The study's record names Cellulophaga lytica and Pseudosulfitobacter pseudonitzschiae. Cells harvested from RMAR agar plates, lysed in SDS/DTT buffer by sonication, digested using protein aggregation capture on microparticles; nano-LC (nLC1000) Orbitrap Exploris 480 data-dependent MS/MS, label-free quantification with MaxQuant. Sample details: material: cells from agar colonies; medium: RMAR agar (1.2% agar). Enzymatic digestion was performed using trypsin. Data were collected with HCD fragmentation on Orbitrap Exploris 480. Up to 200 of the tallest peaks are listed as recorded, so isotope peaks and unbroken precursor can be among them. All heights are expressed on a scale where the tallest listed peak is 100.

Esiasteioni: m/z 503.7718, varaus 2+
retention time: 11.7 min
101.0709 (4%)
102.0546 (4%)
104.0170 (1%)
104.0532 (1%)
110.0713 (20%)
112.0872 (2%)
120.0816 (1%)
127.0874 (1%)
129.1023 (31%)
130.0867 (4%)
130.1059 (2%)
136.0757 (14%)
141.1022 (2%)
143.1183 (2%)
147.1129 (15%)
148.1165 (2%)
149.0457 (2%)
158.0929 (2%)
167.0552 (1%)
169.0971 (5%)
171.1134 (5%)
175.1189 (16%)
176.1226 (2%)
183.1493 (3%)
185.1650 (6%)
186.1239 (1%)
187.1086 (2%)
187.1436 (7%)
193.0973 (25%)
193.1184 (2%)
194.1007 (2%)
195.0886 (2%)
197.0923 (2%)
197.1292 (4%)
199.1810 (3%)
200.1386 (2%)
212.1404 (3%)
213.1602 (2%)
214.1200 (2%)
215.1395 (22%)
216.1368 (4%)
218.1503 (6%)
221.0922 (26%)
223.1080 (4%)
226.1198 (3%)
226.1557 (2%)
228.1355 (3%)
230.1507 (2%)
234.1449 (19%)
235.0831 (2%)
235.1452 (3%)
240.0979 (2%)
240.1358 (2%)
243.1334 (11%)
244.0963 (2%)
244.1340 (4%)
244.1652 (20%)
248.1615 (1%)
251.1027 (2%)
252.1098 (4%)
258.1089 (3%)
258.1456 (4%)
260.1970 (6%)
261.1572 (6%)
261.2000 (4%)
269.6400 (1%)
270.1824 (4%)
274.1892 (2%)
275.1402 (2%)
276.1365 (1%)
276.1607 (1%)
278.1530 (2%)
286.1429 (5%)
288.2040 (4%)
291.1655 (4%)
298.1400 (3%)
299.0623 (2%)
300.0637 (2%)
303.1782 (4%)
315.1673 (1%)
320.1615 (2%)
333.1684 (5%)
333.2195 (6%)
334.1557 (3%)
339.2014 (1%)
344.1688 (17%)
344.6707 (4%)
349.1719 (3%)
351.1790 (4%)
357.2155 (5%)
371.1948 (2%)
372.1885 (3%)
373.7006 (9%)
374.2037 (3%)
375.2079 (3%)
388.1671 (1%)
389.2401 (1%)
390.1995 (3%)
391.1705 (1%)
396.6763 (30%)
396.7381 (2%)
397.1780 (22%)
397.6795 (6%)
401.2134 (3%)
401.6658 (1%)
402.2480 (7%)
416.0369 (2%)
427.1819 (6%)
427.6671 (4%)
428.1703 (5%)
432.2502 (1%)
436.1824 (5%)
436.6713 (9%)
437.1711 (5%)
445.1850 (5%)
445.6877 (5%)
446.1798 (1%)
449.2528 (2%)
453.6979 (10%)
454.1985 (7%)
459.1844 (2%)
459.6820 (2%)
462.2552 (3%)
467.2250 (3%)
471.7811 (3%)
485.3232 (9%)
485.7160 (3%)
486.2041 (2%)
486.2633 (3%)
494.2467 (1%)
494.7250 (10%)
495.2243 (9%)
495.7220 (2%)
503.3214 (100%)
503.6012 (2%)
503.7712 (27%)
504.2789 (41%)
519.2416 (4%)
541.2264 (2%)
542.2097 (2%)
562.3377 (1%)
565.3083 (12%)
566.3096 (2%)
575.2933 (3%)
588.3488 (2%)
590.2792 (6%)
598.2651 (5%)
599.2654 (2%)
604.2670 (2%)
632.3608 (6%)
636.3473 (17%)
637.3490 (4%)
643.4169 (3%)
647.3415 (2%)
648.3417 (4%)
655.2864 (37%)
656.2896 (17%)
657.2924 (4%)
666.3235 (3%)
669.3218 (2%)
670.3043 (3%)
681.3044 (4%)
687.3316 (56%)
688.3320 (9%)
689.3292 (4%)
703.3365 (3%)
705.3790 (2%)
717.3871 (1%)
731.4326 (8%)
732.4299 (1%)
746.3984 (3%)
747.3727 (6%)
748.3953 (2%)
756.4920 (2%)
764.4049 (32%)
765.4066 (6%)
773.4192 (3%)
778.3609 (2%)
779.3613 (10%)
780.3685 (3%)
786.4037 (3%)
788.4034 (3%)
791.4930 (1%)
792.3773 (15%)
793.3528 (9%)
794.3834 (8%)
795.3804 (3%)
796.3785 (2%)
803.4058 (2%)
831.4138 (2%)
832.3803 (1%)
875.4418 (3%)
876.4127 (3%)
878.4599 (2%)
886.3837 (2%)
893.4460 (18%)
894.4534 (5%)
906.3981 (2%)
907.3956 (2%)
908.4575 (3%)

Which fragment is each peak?
101.07	imm. Q
102.05	imm. E
112.09	imm. R-NH3
136.08	imm. Y
158.09	y1-NH3
175.12	y1
176.12	y1 isotope
215.14	a2
243.13	b2
244.13	b2 isotope
303.18	y2
371.19	b3
402.25	y3
503.77	p++
565.31	y4
566.31	y4 isotope
636.35	y5
637.35	y5 isotope
687.33	b6-NH3
688.33	b6-NH3 isotope
689.33	b6-NH3 2nd isotope
747.37	y6-NH3
764.40	y6
765.41	y6 isotope
875.44	y7-H2O
876.41	y7-NH3
893.45	y7
894.45	y7 isotope

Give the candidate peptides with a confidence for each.
1. LEQAYVQR (confidence 99%)
Apparently also in the isolation window: GYVPAEENK (2+), giving y1 147.11, b2 221.09, y2 261.16, b3 320.16, y3 390.20, y4 519.24, y5 590.28, y7 786.40